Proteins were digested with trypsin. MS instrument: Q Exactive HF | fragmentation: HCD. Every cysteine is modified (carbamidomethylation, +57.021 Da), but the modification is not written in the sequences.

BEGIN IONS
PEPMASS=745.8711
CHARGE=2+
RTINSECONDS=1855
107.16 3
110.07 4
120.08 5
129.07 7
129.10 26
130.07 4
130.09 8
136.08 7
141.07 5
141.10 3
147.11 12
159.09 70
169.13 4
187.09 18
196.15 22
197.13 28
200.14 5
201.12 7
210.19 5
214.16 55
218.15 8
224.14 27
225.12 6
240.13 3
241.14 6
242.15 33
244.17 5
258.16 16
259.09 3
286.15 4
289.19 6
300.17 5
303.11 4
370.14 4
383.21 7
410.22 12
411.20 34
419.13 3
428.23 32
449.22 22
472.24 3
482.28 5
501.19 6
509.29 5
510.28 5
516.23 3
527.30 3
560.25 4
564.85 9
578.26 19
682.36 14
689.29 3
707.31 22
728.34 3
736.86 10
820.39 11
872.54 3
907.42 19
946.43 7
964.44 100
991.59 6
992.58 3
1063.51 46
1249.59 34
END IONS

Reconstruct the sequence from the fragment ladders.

A neutral mass of 1489.728 Da follows from the precursor at m/z 745.8711 with charge 2+.

Stepping through the y ions from the C-terminus, beginning from water plus a proton (19.018):
y1 147.11: +128.09 = K
y2 218.15: +71.04 = A
y3 289.19: +71.04 = A
y4 449.22: +160.03 = C(+57.02)
y5 578.26: +129.04 = E
y6 707.31: +129.05 = E
y7 820.39: +113.08 = L/I
y8 907.42: +87.03 = S
y9 964.44: +57.02 = G
y10 1063.51: +99.07 = V
y11 1249.59: +186.08 = W
Whole peptide (MH+) minus the last y ion: 241.14 = a mass that would fit L/I + Q

b ladder as read from the N-terminus, with a proton (1.007) as the base:
b2 242.15: +241.14 = a mass that would fit L/I + Q
b3 428.23: +186.08 = W
b4 527.30: +99.07 = V

The steps fix <gap 241.14>WVGSLEECAAK, where a mass stands for residues that they leave open. I and L are not distinguished.

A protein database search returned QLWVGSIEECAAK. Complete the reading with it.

241.14: QL, 241.143 by calculation
Whole peptide: calculated 1489.724 Da, measured 1489.728.

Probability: 99%
Peak labels:
* 147.11 = y_1 +K
* 218.15 = y_2 +A
* 289.19 = y_3 +A
* 449.22 = y_4 +C
* 578.26 = y_5 +E
* 707.31 = y_6 +E
* 820.39 = y_7 +I
* 907.42 = y_8 +S
* 964.44 = y_9 +G
* 1063.51 = y_10 +V
* 1249.59 = y_11 +W
* 242.15 = b_2 +QL
* 428.23 = b_3 +W
* 527.30 = b_4 +V
* 129.10 = y_1-H2O
* 130.09 = y_1-NH3
* 200.14 = y_2-H2O
* 201.12 = y_2-NH3
* 560.25 = y_5-H2O
* 689.29 = y_6-H2O
* 946.43 = y_9-H2O
* 224.14 = b_2-H2O
* 225.12 = b_2-NH3
* 410.22 = b_3-H2O
* 411.20 = b_3-NH3
* 509.29 = b_4-H2O
* 214.16 = a_2
* 736.86 = prec-H2O(2+)
* 258.16 = WV-CO internal
* 259.09 = EE internal
* 286.15 = WV internal
* 300.17 = LW internal
* 303.11 = CAA internal
* 419.13 = EEC internal
* 159.09 = immonium W